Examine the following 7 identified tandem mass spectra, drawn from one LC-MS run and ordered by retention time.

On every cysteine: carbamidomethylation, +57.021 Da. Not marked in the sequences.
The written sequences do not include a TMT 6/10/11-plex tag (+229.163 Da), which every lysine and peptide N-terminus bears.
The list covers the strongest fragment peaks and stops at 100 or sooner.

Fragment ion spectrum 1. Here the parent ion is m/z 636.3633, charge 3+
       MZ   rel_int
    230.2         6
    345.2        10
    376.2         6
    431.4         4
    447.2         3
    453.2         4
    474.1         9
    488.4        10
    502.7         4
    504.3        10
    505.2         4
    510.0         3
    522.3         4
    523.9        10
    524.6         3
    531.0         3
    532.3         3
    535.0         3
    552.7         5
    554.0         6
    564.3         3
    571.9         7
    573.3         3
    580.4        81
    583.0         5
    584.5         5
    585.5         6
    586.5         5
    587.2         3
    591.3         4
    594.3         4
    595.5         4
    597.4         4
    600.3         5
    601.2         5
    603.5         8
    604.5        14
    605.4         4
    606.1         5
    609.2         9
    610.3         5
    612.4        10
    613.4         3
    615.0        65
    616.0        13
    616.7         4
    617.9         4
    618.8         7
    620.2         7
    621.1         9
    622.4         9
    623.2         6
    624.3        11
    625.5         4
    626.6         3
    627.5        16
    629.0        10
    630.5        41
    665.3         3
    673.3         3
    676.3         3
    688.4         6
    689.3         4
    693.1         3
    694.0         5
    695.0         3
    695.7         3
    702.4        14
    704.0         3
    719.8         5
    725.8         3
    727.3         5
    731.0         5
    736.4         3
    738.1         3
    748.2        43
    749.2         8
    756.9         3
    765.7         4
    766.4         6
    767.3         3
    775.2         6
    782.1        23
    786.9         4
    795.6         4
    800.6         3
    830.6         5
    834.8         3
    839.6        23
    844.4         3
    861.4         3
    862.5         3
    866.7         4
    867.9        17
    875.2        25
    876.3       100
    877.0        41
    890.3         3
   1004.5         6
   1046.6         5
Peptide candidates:
1) DCQDIANKGAK (confidence 0.99)
Peak annotations: 376.2 (y1), 504.3 (y3), 488.4 (y5^2+), 580.4 (y7^2+), 782.1 (y10^2+), 345.2 (b1), 748.2 (b4), 629.0 (y8-H2O^2+), 523.9 (y6^2+ or b7^2+), 702.4 (b8^2+ or y9^2+), 630.5 (precursor-H2O^3+), 749.2 (b4 isotope)

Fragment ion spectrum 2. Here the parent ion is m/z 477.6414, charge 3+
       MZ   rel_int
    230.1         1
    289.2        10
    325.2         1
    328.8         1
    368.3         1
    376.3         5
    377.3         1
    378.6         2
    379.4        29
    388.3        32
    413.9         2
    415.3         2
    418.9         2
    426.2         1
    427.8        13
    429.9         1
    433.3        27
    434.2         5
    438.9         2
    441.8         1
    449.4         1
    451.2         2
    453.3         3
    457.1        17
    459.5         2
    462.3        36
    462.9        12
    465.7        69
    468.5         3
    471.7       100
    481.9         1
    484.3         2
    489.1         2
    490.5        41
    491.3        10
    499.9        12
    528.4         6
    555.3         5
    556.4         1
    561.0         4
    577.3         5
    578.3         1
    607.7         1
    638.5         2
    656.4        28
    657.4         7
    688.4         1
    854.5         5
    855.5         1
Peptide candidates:
1) LLVTPTSGGK (confidence 0.99)
Peak annotations: 376.3 (y1), 433.3 (y2), 577.3 (y4), 289.2 (y4^2+), 388.3 (y6^2+), 438.9 (y7^2+), 555.3 (b3), 656.4 (b4), 854.5 (b6), 427.8 (b6^2+), 499.9 (b8^2+), 528.4 (b9^2+), 379.4 (y6-H2O^2+), 418.9 (b6-H2O^2+), 462.3 (b7-H2O^2+), 490.5 (y3 or b8-H2O^2+), 377.3 (y1 isotope), 434.2 (y2 isotope), 556.4 (b3 isotope), 578.3 (y4 isotope), 657.4 (b4 isotope), 855.5 (b6 isotope)

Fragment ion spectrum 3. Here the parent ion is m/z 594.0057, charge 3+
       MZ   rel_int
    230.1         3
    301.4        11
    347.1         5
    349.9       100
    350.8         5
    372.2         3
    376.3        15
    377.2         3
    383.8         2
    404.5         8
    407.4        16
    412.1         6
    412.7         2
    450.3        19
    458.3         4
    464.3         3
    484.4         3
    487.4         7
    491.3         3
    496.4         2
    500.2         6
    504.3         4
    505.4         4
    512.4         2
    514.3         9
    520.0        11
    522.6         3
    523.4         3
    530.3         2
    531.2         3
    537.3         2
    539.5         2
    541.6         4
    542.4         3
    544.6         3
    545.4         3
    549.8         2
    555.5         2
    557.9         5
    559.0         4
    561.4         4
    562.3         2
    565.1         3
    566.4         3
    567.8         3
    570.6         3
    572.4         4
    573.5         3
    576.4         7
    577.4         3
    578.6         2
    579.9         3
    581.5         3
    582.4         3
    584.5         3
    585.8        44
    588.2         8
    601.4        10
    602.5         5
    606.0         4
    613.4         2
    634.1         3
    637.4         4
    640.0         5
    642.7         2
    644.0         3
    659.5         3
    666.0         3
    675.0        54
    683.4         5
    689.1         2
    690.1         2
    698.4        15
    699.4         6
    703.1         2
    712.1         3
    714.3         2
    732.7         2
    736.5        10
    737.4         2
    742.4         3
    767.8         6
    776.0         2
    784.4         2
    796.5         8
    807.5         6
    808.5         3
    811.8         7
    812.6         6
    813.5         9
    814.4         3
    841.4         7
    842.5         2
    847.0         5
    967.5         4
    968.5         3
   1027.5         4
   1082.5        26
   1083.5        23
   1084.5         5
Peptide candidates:
1) FFIVACDPPQK (confidence 0.99)
Peak annotations: 376.3 (y1), 504.3 (y2), 601.4 (y3), 301.4 (y3^2+), 698.4 (y4), 349.9 (y4^2+), 813.5 (y5), 407.4 (y5^2+), 637.4 (b3), 736.5 (b4), 807.5 (b5), 404.5 (b5^2+), 967.5 (b6), 1082.5 (b7), 602.5 (y3 isotope), 699.4 (y4 isotope), 737.4 (b4 isotope), 808.5 (b5 isotope), 814.4 (y5 isotope), 968.5 (b6 isotope), 1083.5 (b7 isotope)

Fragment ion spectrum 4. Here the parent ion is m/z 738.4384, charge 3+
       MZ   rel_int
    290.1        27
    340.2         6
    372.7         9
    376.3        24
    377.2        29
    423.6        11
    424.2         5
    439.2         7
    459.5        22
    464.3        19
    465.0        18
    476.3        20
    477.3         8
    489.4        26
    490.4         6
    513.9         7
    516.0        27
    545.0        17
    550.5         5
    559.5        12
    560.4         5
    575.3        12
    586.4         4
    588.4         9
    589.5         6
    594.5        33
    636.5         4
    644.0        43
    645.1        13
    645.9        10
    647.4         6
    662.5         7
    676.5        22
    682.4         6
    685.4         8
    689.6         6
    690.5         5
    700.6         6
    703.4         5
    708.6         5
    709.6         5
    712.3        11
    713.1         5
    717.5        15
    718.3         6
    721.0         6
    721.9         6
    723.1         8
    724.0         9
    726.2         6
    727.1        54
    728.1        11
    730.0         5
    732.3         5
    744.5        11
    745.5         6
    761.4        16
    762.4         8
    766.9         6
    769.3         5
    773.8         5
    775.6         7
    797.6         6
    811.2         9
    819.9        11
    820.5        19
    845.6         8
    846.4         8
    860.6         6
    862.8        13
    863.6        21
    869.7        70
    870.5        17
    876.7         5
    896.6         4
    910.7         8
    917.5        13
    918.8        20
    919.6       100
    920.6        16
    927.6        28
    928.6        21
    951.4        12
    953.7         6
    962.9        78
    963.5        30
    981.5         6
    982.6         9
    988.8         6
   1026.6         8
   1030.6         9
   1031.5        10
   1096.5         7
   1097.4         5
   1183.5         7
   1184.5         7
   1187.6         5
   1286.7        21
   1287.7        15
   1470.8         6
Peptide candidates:
1) NTDSDVNLVVPLEVIK (confidence 0.90)
Peak annotations: 376.3 (y1), 489.4 (y2), 588.4 (y3), 717.5 (y4), 927.6 (y6), 464.3 (y6^2+), 1026.6 (y7), 513.9 (y7^2+), 647.4 (b4), 545.0 (b8^2+), 1187.6 (b9), 594.5 (b9^2+), 1286.7 (b10), 644.0 (b10^2+), 919.6 (b15^2+), 910.7 (b15-H2O^2+ or y6-NH3), 490.4 (y2 isotope), 718.3 (y4 isotope), 928.6 (y6 isotope), 1287.7 (b10 isotope)

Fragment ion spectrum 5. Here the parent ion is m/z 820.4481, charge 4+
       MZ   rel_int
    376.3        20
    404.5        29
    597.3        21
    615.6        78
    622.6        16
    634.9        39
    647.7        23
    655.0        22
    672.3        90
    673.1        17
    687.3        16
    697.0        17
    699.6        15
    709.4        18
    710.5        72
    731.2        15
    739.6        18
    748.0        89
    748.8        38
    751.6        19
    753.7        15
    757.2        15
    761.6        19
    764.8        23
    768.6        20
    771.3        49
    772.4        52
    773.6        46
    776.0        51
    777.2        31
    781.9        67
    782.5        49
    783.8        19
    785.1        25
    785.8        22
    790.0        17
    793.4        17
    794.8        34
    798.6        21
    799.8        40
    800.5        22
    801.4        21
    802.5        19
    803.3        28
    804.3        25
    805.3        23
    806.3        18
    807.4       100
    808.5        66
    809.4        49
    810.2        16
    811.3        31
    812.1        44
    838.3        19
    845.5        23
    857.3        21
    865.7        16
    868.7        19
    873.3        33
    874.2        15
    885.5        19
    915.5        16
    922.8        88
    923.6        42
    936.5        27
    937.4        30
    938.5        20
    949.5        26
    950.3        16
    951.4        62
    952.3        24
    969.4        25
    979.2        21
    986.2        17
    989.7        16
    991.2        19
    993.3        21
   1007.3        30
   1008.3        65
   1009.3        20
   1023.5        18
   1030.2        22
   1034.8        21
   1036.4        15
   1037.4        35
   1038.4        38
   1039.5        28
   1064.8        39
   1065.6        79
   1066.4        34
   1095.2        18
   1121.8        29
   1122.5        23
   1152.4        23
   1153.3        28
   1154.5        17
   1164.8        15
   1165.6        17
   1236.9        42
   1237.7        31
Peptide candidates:
1) FIDPLAKEEENVGIDITEPLYMQR (confidence 0.99)
Peak annotations: 597.3 (y4), 710.5 (y5), 807.4 (y6), 936.5 (y7), 1037.4 (y8), 622.6 (b7^2+), 751.6 (b9^2+), 873.3 (b11^2+), 922.8 (b12^2+), 951.4 (b13^2+), 1121.8 (b16^2+), 1236.9 (b18^2+), 808.5 (y6 isotope)

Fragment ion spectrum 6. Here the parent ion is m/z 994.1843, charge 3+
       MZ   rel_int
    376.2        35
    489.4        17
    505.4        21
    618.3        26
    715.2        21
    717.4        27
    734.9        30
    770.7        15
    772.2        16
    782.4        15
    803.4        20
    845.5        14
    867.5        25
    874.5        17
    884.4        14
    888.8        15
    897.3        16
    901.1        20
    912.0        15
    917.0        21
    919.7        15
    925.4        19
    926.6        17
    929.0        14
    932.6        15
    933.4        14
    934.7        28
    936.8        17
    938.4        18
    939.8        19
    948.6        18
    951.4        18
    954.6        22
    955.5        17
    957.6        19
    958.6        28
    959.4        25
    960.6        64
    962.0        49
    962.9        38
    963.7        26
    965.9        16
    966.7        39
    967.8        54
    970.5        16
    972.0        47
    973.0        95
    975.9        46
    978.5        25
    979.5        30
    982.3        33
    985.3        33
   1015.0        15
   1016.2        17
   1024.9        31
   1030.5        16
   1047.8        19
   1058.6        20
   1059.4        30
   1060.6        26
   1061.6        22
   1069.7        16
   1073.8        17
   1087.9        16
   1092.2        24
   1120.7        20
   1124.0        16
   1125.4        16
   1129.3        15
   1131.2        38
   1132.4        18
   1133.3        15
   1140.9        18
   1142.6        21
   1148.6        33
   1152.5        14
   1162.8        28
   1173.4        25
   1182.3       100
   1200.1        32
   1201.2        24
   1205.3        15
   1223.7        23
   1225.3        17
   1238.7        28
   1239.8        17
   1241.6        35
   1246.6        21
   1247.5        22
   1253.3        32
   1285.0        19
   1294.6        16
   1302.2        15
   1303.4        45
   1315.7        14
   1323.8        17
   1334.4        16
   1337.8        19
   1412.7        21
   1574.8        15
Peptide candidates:
1) AEGDLGPSWVCGFSNLESQVLEK (confidence 0.90)
Peak annotations: 376.2 (y1), 505.4 (y2), 618.3 (y3), 717.4 (y4), 845.5 (y5), 932.6 (y6), 1247.5 (y20^2+), 715.2 (b5), 772.2 (b6), 1142.6 (b9), 1241.6 (b10), 803.4 (b13^2+), 960.6 (b16^2+), 1024.9 (b17^2+), 1182.3 (b20^2+), 1303.4 (b22^2+), 938.4 (b8-H2O), 1223.7 (b10-H2O), 1016.2 (b17-H2O^2+), 1059.4 (b18-H2O^2+), 1238.7 (b21^2+ or y20-H2O^2+)

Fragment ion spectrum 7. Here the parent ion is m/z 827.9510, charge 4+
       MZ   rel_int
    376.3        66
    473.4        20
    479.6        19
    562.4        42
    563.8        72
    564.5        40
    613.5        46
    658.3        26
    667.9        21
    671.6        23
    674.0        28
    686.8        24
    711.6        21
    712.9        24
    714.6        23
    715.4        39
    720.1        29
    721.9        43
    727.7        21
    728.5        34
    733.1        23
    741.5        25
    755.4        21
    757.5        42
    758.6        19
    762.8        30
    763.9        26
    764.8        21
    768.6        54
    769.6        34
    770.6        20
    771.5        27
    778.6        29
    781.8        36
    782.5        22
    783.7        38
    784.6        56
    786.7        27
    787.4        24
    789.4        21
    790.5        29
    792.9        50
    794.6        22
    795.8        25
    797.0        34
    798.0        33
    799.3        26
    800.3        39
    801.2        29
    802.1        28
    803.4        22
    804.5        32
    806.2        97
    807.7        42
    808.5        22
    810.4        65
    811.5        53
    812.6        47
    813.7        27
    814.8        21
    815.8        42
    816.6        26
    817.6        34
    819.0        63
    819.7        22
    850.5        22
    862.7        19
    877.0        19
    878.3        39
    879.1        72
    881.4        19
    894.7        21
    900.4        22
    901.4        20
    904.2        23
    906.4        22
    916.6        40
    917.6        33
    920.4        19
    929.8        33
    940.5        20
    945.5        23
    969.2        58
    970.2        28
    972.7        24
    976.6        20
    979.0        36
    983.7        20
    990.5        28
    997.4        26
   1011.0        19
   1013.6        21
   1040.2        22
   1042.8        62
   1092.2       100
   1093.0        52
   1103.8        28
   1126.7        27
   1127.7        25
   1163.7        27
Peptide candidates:
1) IVSSASTDLQDYTYYFVPAPWLSVK (confidence 0.90)
Peak annotations: 376.3 (y1), 562.4 (y3), 1126.7 (y8), 990.5 (b8), 755.4 (b12^2+), 806.2 (b13^2+), 969.2 (b15^2+), 1042.8 (b16^2+), 1092.2 (b17^2+), 940.5 (y6-H2O)

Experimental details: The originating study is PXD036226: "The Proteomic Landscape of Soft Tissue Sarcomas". Taxon: Homo sapiens. The sample: material: formalin-fixed paraffin-embedded tumour tissue; clinical group: soft tissue sarcoma; mixed: 10 sarcoma patient samples plus pooled reference; fraction: high-pH fraction 04. Digested with trypsin. Tandem mass spectra were obtained on Orbitrap Fusion Lumos by means of CID fragmentation. Fragments were measured at unit resolution, so match them within 0.5 m/z.